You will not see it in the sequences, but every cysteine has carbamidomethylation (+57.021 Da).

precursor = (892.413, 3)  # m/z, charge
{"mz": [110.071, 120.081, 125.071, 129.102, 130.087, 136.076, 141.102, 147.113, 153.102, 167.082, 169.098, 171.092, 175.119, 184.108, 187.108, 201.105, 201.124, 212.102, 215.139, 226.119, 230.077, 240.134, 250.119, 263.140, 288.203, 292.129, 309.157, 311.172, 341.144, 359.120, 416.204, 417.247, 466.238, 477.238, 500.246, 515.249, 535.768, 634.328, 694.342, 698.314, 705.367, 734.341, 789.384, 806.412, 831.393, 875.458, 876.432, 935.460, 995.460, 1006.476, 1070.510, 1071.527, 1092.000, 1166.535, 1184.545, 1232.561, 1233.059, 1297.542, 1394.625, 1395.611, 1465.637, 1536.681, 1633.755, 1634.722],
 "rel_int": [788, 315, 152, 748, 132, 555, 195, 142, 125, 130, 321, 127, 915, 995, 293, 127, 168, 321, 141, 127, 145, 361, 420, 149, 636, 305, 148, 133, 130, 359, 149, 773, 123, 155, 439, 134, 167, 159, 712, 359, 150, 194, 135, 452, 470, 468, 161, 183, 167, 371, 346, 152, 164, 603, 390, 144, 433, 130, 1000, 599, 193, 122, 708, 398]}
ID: NPPPSPSLDHPAAPMCAETAMQSLR (0.99)
Mods: only the fixed ones | Formula: C112H179N33O37S3 | Share of listed intensity explained: 41% | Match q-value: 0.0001 | Order not shown by the fragments: N1-P2, P4-S5, P6-H10, P14-M15, C16-A17, M21-S23
Annotation: 110.071 is Imm-H, 175.119 is y(1), 184.108 is a(2), 212.102 is b(2), 240.134 is internal PAA, 288.203 is y(2), 292.129 is b(3)-NH3, 309.157 is b(3), 634.328 is y(5), 705.367 is y(6), 789.384 is y(7)-NH3, 806.412 is y(7), 935.460 is y(8), 1092.000 is y(20)++, 1166.535 is y(10), 1232.561 is y(23)++, 1394.625 is y(12), 1465.637 is y(13), 1536.681 is y(14), 1633.755 is y(15)

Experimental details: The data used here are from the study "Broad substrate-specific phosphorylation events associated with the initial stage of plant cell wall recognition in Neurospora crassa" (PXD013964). The sample comes from Neurospora crassa. The peptides result from digestion with trypsin. Acquisition was done on Q Exactive.